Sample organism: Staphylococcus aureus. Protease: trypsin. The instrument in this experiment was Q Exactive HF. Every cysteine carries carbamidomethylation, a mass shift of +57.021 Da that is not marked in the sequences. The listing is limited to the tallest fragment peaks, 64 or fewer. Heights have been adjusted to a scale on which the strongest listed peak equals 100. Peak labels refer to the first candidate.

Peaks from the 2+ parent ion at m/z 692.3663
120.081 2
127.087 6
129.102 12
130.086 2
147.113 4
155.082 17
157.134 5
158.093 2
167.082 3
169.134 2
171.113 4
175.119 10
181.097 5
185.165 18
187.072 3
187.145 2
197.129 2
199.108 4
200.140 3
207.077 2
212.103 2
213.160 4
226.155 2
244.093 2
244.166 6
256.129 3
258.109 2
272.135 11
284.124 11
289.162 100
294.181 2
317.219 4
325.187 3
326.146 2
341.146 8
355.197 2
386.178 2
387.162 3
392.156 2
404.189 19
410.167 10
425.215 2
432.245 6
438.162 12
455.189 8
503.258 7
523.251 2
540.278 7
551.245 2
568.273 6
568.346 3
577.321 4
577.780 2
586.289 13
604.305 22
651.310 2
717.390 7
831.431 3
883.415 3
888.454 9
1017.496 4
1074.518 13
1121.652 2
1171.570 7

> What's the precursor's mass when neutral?
From (m/z − 1.00728) × 2 we get 1382.718 Da.

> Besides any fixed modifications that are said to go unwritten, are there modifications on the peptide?
Yes - deamidation on N11.

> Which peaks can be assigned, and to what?
y1 (175.119), y2 (289.162), y3 (404.189), y4 (503.258), y5 (604.305), y6 (717.390), y7 (831.431), y8 (888.454), y9 (1017.496), y10 (1074.518), y11 (1171.570), y11²⁺ (586.289), b2 (213.160), y1-NH3 (158.093), y2-NH3 (272.135), y3-H2O (386.178), y3-NH3 (387.162), y11-NH3²⁺ (577.780), a2 (185.165), int PG-CO (127.087), int PG (155.082), int VP-CO (169.134), int GE (187.072), int VP (197.129), int GEG (244.093), int PGE (284.124), int PGEG (341.146), int PGEGN (455.189), int PGEGNI (568.273)

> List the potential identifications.
  LVPGEGNITVN[Deamidated]NR, very strong, 99%

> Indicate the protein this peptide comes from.
Small ribosomal subunit protein uS9 (rpsI, P66645), residues 21 to 33.

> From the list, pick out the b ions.
b2.

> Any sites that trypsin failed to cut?
Missed sites: 0.